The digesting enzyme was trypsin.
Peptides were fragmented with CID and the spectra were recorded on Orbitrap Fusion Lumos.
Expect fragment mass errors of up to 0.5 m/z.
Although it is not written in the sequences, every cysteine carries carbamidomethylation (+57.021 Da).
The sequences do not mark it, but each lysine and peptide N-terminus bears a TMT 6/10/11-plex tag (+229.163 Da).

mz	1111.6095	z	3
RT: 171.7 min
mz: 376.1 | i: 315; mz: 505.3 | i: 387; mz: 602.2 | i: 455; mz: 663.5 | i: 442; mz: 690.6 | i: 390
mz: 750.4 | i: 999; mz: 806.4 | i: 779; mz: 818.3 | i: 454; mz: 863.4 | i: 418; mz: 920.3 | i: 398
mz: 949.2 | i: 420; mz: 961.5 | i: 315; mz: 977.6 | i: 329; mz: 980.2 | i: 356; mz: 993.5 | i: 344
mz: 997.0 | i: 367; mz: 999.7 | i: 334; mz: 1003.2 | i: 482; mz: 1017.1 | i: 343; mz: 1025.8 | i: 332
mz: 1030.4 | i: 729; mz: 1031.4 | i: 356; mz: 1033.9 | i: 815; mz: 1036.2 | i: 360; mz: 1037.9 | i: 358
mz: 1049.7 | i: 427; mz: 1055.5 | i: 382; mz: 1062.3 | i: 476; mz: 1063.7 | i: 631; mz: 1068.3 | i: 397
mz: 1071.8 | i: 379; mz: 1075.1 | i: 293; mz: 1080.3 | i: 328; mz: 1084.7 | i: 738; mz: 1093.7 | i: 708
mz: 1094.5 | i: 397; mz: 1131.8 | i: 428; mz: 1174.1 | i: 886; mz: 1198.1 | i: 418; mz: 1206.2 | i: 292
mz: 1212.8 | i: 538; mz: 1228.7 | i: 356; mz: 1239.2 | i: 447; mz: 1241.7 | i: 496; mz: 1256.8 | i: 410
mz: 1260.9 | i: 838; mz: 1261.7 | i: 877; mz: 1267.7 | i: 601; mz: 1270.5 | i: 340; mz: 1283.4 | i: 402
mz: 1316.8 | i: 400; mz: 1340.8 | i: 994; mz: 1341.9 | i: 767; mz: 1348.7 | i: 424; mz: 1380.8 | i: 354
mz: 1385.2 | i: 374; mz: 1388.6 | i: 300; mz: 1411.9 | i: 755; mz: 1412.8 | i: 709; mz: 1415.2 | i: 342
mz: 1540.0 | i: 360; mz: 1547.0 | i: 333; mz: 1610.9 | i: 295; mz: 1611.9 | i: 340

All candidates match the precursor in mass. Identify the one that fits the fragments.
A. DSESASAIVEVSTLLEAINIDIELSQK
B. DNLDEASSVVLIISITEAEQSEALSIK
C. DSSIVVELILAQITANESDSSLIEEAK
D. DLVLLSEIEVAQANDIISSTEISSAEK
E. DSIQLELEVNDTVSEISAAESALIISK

Candidate D. Ion types: b and y; matched: 3 for A, 3 for B, 3 for C, 18 for D and 2 for E.

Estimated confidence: 0.99
Annotation: y5 (750.4), b10 (1340.8), b17^2+ (1033.9), b10 isotope (1341.9), b11 (1411.9), b11 isotope (1412.8), y8 (1093.7), y10 (1267.7), b9 (1241.7), y4 (663.5), y6 or b14^2+ (863.4), b22-H2O^2+ (1283.4), y8 isotope (1094.5), y2 (505.3), y17^2+ (997.0), b12 (1540.0), y11 (1380.8), b13 isotope (1611.9), y16^2+ (961.5), b13 (1610.9)